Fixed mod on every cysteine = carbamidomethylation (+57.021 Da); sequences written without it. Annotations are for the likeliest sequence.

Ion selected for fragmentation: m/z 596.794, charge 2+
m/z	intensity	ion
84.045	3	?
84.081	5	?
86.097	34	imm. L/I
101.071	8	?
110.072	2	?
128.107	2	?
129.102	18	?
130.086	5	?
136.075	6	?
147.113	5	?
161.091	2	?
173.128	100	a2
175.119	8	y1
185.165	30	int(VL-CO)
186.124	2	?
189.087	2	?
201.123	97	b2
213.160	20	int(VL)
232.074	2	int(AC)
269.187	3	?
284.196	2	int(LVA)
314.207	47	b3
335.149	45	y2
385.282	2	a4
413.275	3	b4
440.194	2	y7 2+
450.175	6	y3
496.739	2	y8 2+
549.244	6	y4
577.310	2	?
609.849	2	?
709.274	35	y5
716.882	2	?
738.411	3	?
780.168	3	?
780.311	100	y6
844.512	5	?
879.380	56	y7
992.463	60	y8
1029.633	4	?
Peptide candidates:
* TVLVACVDCR | 99%
Mods: only the fixed ones
Chemical formula: C48H85N15O16S2
Calculated mass: 1191.5740 Da
Share of listed intensity explained: 89%
Backbone bonds with an ion: 8 of 9
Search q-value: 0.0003
From protein: Carbonic anhydrase (NEMVEDRAFT_v1g186479, A7S717)
Position in protein: 34-43
Neutral mass: 1191.573 Da

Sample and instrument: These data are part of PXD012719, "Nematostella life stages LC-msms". Organism(s): Nematostella vectensis. Digestion: trypsin. Acquired on Q Exactive. Fragment m/z values are singly charged equivalents where a charge could be assigned, and as recorded otherwise.